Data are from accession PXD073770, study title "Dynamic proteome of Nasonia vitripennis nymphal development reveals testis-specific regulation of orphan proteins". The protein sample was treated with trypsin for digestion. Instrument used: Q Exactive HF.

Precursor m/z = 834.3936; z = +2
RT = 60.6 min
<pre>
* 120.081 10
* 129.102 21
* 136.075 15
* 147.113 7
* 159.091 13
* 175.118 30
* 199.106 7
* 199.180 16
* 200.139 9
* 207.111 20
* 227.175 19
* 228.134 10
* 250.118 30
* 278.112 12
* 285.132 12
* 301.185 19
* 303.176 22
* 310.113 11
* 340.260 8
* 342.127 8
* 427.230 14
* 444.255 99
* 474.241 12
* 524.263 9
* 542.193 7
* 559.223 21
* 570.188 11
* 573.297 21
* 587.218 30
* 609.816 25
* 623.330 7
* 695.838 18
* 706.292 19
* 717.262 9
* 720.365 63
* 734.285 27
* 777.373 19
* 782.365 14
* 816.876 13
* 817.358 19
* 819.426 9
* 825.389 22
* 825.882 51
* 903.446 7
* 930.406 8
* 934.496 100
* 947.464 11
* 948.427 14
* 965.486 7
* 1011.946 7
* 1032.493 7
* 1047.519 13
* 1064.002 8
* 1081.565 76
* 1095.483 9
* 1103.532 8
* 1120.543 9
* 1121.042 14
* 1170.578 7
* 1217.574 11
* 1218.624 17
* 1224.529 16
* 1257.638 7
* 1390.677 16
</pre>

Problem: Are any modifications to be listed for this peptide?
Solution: No, nothing to report.

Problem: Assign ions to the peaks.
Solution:
| m/z | ion |
|---|---|
| 175.118 | y1 +R |
| 444.255 | y4 +PAT |
| 573.297 | y5 +E |
| 720.365 | y6 +F |
| 934.496 | y8 +TI |
| 1081.565 | y9 +F |
| 1218.624 | y10 +H |
| 609.816 | y10²⁺ |
| 1390.677 | y12 +GD |
| 695.838 | y12²⁺ |
| 777.373 | y13²⁺ +Y |
| 278.112 | b2 +NY |
| 587.218 | b5 +GDH |
| 734.285 | b6 +F |
| 948.427 | b8 +TI |
| 1095.483 | b9 +F |
| 1224.529 | b10 +E |
| 427.230 | y4-NH3 |
| 570.188 | b5-NH3 |
| 717.262 | b6-NH3 |
| 930.406 | b8-H2O |
| 250.118 | a2 |
| 559.223 | a5 |
| 706.292 | a6 |
| 825.389 | parent-H2O²⁺ |
| 825.882 | parent-NH3²⁺ |
| 285.132 | int. HF |
| 310.113 | int. GDH |
| 120.081 | immonium F |
| 136.075 | immonium Y |

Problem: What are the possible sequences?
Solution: NYGDHFTIFEPATR
Confidence: 99%

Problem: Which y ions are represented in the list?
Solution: y1, y4, y5, y6, y8, y9, y10, y12 and y13.

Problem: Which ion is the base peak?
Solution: m/z 934.496 is y8: the last 8 residues (TIFEPATR), charge 1+.

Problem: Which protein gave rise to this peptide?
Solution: Isopropylmalate dehydrogenase-like domain-containing protein (100115918, A0A7M7G1W7), residues 297 to 310.

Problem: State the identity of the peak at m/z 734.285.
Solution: m/z 734.285 is labelled b6, which refers to the first 6 residues (NYGDHF), charge 1+.